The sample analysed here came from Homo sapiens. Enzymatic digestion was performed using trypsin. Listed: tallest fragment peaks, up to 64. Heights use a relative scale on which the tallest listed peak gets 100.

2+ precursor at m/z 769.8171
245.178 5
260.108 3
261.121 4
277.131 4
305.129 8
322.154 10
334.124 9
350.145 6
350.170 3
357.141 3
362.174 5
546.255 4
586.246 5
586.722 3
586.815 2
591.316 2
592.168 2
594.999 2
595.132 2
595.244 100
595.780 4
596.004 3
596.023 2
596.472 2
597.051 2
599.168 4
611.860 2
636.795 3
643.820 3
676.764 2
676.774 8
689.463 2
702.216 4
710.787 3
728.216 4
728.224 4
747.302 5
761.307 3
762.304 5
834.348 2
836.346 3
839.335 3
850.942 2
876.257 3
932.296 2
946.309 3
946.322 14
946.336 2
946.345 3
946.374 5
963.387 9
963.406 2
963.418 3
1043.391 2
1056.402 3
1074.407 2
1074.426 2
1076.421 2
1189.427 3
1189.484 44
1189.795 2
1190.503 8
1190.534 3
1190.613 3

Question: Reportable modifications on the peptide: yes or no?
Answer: Yes, record phosphorylation on Y6.

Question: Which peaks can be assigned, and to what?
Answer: 261.121 int(YP), 322.154 a2, 350.145 b2, 586.246 y9-H2O^2, 586.722 y9-NH3^2, 591.316 y5, 595.244 y9^2, 676.774 y10^2, 728.216 int(PEEY(ph)E), 761.307 p-NH3^2, 834.348 y6, 946.345 y7-NH3, 963.387 y7, 1074.426 y8-H2O, 1189.484 y9

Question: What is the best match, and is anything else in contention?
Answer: WYPEEY(ph)EFAPK
Conf.: high, 99%

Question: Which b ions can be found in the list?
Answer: b2.